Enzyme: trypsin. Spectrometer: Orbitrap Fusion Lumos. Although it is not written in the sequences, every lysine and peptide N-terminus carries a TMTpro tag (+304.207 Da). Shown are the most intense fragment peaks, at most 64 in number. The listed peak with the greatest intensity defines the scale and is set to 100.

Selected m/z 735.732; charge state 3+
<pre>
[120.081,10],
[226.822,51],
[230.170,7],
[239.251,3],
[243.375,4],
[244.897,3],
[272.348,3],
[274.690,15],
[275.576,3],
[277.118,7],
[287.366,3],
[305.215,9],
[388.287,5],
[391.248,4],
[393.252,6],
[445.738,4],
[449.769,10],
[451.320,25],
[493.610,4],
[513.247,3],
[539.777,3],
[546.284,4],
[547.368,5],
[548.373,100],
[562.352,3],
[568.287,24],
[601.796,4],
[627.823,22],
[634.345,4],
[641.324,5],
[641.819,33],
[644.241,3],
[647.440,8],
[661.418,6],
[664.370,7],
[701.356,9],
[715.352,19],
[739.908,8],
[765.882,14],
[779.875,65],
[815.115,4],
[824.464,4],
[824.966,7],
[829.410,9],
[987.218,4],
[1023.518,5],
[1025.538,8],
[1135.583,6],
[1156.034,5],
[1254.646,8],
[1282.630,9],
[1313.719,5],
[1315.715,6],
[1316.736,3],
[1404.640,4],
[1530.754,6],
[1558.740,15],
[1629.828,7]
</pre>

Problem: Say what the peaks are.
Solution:
m/z 451.320: y1
m/z 548.373: y2
m/z 274.690: y2^2+
m/z 647.440: y3
m/z 1315.715: y9
m/z 1629.828: y13
m/z 445.738: b6^2+
m/z 539.777: b8^2+
m/z 568.287: b9^2+
m/z 1282.630: b10
m/z 641.819: b10^2+
m/z 715.352: b11^2+
m/z 1558.740: b12
m/z 779.875: b12^2+
m/z 829.410: b13^2+
m/z 1530.754: a12
m/z 277.118: int FE
m/z 120.081: immonium F
m/z 305.215: cleaved tag

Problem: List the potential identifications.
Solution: RN(+0.98)GGEATSGFFEVPK - 95%

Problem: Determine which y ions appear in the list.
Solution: y1, y2, y3, y9 and y13.